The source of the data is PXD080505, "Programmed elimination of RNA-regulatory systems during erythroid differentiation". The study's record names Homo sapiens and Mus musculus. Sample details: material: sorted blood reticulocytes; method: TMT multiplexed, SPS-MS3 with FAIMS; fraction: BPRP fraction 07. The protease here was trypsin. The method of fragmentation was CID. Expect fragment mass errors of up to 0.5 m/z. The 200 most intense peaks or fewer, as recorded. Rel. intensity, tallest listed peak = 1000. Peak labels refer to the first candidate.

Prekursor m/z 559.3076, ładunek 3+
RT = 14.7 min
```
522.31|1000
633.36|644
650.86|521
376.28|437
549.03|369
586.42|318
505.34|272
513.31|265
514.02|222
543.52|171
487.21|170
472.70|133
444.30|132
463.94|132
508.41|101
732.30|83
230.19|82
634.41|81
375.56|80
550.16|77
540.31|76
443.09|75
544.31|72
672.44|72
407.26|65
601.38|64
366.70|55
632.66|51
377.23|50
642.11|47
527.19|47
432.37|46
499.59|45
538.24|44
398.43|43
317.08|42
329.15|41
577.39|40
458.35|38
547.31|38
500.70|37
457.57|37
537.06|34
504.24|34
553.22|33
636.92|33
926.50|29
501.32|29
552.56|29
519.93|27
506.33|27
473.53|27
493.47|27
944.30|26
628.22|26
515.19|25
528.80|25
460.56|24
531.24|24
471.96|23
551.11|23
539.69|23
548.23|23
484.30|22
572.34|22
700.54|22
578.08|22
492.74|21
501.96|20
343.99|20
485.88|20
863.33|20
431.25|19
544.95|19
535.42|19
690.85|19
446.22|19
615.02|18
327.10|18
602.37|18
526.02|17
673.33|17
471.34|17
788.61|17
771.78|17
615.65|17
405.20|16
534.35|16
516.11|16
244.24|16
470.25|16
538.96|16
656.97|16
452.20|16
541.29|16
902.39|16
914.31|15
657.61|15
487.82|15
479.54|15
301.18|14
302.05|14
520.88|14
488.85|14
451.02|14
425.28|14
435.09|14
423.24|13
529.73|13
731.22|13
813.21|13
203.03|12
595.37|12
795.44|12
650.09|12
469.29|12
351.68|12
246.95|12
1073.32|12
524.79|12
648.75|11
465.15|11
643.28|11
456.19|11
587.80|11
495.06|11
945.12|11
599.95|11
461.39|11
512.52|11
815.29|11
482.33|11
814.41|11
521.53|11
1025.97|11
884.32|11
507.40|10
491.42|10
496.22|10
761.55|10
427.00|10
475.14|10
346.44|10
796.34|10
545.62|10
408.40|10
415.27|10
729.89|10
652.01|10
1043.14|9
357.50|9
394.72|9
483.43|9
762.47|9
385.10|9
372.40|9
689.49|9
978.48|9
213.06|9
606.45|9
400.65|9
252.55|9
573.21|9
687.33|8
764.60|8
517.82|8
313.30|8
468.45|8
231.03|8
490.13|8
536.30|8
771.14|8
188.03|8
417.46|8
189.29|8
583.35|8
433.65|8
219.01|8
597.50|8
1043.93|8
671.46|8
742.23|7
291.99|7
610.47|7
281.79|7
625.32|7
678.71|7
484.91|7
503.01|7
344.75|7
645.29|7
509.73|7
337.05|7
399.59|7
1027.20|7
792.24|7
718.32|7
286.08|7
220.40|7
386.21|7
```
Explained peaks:
376.28,y1 +K[TMT6plex]
505.34,y2 +E
633.36,y4 +AG
732.30,y5 +V
366.70,y5(2+)
432.37,y6(2+) +M
538.24,y8(2+) +PD
487.21,b2 +EK[TMT6plex]
601.38,b3 +N
407.26,b5(2+) +PD
472.70,b6(2+) +M
522.31,b7(2+) +V
586.42,b9(2+) +AG
650.86,b10(2+) +E
463.94,b6-H2O(2+)
513.31,b7-H2O(2+)
549.03,b8-H2O(2+)
377.23,y1 13C
506.33,y2 13C
602.37,b3 13C
634.41,y4 13C
Call: EK[TMT6plex]NPDMVAGEK[TMT6plex] (98%)
Chemical formula: C66[13C]8H124N16[15N]2O23S
Precursor mass error: -0.4 ppm
Backbone bonds with an ion: 7 of 10
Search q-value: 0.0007
Neutral mass: 1674.901 Da
Order not fixed by the main ion series: E1-K2, P4-D5, A8-G9